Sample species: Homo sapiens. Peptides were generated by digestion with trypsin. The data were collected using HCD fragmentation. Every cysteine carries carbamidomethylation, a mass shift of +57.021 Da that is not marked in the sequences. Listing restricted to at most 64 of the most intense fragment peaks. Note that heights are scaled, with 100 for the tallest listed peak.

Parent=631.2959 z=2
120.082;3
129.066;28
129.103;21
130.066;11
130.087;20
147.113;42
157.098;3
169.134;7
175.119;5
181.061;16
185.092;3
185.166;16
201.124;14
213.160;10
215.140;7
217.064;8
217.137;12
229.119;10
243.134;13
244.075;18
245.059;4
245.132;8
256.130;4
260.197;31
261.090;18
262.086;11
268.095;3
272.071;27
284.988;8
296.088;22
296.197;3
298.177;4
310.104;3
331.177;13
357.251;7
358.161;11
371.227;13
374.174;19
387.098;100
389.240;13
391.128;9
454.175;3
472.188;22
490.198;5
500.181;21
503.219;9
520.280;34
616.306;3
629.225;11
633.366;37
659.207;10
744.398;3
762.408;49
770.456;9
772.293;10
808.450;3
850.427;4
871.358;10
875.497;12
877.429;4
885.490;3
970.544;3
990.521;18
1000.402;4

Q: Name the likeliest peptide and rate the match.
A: (pyro)-QCDLEIMEIK
Reliability: 99%
Runners-up: n/a

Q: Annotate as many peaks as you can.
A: 147.113 is y1 +K | 260.197 is y2 +I | 389.240 is y3 +E | 520.280 is y4 +M | 633.366 is y5 +I | 762.408 is y6 +E | 875.497 is y7 +L | 990.521 is y8 +D | 272.071 is b2 +(pyro)-QC | 387.098 is b3 +D | 500.181 is b4 +L | 629.225 is b5 +E | 129.103 is y1-H2O | 130.087 is y1-NH3 | 371.227 is y3-H2O | 744.398 is y6-H2O | 244.075 is a2 | 472.188 is a4 | 201.124 is int DL-CO | 215.140 is int LE-CO | 217.137 is int IM-CO | 229.119 is int DL | 243.134 is int LE | 245.132 is int IM | 261.090 is int ME | 358.161 is int DLE | 374.174 is int EIM | 503.219 is int EIME

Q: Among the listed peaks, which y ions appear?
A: y1, y2, y3, y4, y5, y6, y7 and y8.